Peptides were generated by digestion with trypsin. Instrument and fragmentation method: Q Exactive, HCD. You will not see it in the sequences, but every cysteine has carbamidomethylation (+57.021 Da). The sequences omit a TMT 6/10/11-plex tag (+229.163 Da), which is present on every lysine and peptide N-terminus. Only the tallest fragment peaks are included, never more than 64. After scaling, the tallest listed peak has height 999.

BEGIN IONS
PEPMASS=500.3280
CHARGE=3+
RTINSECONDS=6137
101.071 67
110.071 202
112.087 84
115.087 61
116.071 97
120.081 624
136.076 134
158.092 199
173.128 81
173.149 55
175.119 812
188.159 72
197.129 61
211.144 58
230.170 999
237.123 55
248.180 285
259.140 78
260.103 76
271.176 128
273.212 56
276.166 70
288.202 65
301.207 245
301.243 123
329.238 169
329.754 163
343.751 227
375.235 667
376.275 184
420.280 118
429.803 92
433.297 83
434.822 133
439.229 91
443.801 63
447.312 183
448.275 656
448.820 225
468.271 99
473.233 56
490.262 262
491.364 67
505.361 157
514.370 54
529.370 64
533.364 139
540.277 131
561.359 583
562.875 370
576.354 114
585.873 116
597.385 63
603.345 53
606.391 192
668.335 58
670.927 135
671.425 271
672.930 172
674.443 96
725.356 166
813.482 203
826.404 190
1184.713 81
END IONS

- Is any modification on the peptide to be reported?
  Yes, modified as follows: deamidation on N6.

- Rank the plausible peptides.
  VKPLLN(deam)SIR
Estimated confidence: very strong, 99%

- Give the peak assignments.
  112.087 [Imm-R-NH3], 158.092 [y1-NH3], 175.119 [y1], 230.170 [tag ion], 237.123 [y4-NH3²⁺], 271.176 [y2-NH3], 288.202 [y2], 301.243 [a1], 329.238 [b1], 343.751 [b2²⁺], 375.235 [y3], 448.820 [b4²⁺], 473.233 [y4-NH3], 490.262 [y4], 505.361 [b5²⁺], 562.875 [b6²⁺], 585.873 [y8²⁺], 597.385 [b7-H2O²⁺], 603.345 [y5], 606.391 [b7²⁺], 813.482 [y7]